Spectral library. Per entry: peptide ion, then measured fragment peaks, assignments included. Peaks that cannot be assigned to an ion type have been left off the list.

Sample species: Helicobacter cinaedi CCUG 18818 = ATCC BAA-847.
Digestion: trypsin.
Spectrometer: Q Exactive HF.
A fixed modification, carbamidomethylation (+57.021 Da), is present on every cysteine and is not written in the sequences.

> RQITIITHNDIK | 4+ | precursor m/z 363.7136
110.072 498 imm. H
112.087 108 imm. R-NH3
129.102 999 y1-H2O
130.086 365 y1-NH3
147.113 590 y1
250.153 214 b4 2+
257.171 196 a2
260.196 433 y2
285.167 929 b2
367.136 202 internal HND
370.255 385 a3
381.221 159 b3-NH3
398.251 363 b3
468.182 310 internal THND
481.282 172 b4-H2O
489.265 146 y4
499.292 159 b4
626.320 129 y5
727.382 375 y6
840.448 165 y7
Confidence: secure, 99%

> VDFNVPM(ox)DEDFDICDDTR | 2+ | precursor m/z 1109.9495
120.081 600 imm. F
175.120 95 y1
215.103 184 b2
276.167 559 y2
360.121 127 internal PM(ox)D
361.184 118 internal FNV
362.170 156 b3
377.144 390 internal DFN
391.193 139 y3
448.222 124 a4
459.194 144 b4-NH3
476.214 600 b4
575.276 308 b5
604.187 120 internal PM(ox)DED
666.251 288 y5
779.338 386 y6
790.808 233 y13-CH4SO 2+
822.810 343 y13 2+
894.362 140 y7
1156.465 181 y9
1285.497 201 y10
1400.529 256 y11
1580.616 999 y13-CH4SO
1644.625 457 y13
Confidence: secure, 99%

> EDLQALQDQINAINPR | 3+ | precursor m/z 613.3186
101.071 91 imm. Q
102.055 94 a1
158.092 68 y1-NH3
175.119 167 y1
217.082 60 a2
227.066 165 b2-H2O
242.150 162 internal LQ
244.093 172 internal QD
245.076 795 b2
255.145 144 y2-NH3
272.171 221 y2
313.187 83 internal LQA
340.151 105 b3-H2O
357.176 104 internal DLQ
358.160 148 b3
369.189 98 y3-NH3
372.153 65 internal QDQ
386.215 205 y3
428.212 70 internal DLQA
468.206 144 b4-H2O
499.298 294 y4
539.246 204 b5-H2O
557.255 172 b5
570.336 320 y5
652.330 63 b6-H2O
670.336 91 b6
684.379 999 y6
797.460 208 y7
908.487 77 y8-NH3
925.520 66 y8
Confidence: secure, 99%